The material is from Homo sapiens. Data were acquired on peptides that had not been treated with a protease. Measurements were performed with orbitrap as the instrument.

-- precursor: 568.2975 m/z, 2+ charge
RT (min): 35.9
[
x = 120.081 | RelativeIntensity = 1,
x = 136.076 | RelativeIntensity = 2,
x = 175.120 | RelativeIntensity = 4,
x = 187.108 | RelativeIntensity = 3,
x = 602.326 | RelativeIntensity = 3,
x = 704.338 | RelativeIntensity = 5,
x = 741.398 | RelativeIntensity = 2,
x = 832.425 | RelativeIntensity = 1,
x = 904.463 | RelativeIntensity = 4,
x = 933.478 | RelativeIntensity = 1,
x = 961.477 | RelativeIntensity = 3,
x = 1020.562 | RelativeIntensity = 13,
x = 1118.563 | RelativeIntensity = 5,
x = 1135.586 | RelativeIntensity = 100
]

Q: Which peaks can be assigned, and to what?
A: y1 (175.120); y5 (602.326); y8 (1020.562); b8 (961.477); y6-17 (741.398); y7-17 (904.463); a2 (187.108); a8 (933.478); p (1135.586); Imm-Y (136.076)

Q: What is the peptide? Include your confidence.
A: DVYRGLQER
Match confidence: 0.99
Runners-up: none in contention

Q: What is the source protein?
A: N-alpha-acetyltransferase 15, NatA auxiliary subunit (NAA15, Q9BXJ9), residues 245 to 253.

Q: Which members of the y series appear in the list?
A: y1, y5 and y8.